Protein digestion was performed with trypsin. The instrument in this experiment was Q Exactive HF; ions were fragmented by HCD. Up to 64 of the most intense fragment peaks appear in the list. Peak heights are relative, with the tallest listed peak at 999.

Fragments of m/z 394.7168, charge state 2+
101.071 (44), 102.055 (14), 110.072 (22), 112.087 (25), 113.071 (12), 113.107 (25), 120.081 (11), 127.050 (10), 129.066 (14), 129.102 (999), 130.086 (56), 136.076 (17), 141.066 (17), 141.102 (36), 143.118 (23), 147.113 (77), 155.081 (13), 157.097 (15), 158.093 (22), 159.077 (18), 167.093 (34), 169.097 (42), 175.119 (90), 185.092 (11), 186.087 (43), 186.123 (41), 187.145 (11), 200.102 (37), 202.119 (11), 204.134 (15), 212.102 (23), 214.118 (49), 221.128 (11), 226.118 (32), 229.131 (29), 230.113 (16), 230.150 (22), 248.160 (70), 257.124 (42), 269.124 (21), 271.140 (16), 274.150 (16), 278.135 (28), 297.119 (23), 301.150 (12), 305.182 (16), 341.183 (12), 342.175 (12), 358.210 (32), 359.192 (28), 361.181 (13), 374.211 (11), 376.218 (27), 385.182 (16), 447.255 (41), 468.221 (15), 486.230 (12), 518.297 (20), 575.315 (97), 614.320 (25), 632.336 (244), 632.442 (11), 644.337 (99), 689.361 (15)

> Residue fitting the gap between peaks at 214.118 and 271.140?
Peak-to-peak difference 57.022; matches glycine (G), residue mass 57.021.

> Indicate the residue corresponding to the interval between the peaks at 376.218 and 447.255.
The distance between the peaks is 71.037, which fits the residue mass of alanine (A), 71.037.

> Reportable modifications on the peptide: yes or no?
Yes, the following: carbamidomethylation on the N-terminus.

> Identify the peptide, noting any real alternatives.
[+57.0215]-VGGAAQTK
Estimated confidence: 85%
Could also be: something else - 15%

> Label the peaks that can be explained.
| m/z | ion |
|---|---|
| 101.07 | imm(Q) |
| 129.07 | int. GA |
| 129.10 | a1 |
| 130.09 | y1-NH3 |
| 147.11 | y1 |
| 157.10 | b1 |
| 186.09 | int. GGA |
| 186.12 | a2 |
| 200.10 | int. AQ |
| 202.12 | int. QT-CO |
| 212.10 | int. QT-H2O |
| 214.12 | b2 |
| 230.11 | int. QT |
| 230.15 | y2-H2O |
| 248.16 | y2 |
| 257.12 | int. GGAA |
| 271.14 | b3 |
| 301.15 | int. AQT |
| 342.18 | b4 |
| 358.21 | y3-H2O |
| 359.19 | y3-NH3 |
| 376.22 | y3 |
| 447.26 | y4 |
| 518.30 | y5 |
| 575.32 | y6 |
| 614.32 | y7-H2O |
| 632.34 | y7 |

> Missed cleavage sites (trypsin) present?
No missed cleavages.